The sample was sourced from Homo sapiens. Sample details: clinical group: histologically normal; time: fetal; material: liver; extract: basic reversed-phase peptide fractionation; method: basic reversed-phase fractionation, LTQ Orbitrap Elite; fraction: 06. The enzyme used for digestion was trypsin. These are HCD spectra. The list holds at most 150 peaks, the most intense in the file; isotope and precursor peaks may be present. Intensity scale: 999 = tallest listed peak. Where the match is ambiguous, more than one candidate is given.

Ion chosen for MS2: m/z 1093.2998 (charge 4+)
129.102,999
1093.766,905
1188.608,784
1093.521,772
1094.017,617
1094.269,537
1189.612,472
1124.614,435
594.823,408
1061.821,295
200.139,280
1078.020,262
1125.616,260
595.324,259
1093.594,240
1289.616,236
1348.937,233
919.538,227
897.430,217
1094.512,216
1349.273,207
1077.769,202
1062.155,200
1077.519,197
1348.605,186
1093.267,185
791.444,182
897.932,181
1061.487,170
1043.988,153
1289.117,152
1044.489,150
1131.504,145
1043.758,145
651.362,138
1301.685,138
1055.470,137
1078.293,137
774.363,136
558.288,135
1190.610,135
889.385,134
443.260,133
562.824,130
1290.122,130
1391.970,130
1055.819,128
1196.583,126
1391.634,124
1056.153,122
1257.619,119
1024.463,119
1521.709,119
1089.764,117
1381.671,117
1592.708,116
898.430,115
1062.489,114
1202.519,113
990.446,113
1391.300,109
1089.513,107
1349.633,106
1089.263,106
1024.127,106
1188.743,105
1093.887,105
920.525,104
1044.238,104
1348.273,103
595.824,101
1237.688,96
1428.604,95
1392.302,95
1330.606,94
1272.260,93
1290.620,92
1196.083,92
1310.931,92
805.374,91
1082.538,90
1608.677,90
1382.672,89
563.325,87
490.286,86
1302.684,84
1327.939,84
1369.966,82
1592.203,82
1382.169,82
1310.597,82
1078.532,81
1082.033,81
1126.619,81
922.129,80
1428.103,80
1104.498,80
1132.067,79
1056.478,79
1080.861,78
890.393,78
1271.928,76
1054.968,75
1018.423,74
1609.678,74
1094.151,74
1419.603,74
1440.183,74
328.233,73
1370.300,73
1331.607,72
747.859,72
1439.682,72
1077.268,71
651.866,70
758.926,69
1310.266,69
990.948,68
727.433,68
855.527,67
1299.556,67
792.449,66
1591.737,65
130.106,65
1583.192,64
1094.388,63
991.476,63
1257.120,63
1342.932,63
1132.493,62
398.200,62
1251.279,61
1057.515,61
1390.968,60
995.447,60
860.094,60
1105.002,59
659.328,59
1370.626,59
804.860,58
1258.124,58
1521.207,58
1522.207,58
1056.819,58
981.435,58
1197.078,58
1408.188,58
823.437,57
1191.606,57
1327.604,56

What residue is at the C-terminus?
R (arginine).

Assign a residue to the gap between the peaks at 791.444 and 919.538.
Measured gap 128.094 versus residue mass 128.095: a match to lysine (K).

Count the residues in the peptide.
Peptide length = 38 residues.

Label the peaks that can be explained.
594.823 (y11++), 1061.821 (b27+++ M+1), 200.139 (b2), 595.324 (y11++ M+1), 919.538 (y8), 897.430 (b16++), 1062.155 (b27+++ M+2), 791.444 (y7), 897.932 (b16++ M+1), 1061.487 (b27+++), 1131.504 (b10), 651.362 (y12++), 1055.470 (b18++ M+1), 774.363 (b7), 558.288 (b5), 889.385 (b8), 443.260 (b4), 562.824 (y11-CH4SO++), 898.430 (b16++ M+2), 1062.489 (b27+++ M+3), 595.824 (y11++ M+2), 563.325 (y11-CH4SO++ M+1), 890.393 (b8 M+1), 1054.968 (b18++), 1018.423 (b9), 328.233 (b3), 651.866 (y12++ M+1), 758.926 (y14++), 792.449 (y7 M+1), 1591.737 (b27++), 398.200 (int(PGDK)), 659.328 (b6), 804.860 (b14++), 823.437 (y15++)

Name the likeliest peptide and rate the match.
AKKDDTDDEIAKYDGKWEVEEMKESKLPGDKGLVLM[+15.9949]SR, 99%

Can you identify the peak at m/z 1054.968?
The signal at m/z 1054.968 corresponds to b18++, namely the first 18 residues (AKKDDTDDEIAKYDGKWE), charge 2+.

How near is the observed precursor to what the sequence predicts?
With a calculated m/z of 1093.2937, the error comes to +5.6 ppm.

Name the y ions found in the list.
y7, y8, y11, y12, y14 and y15.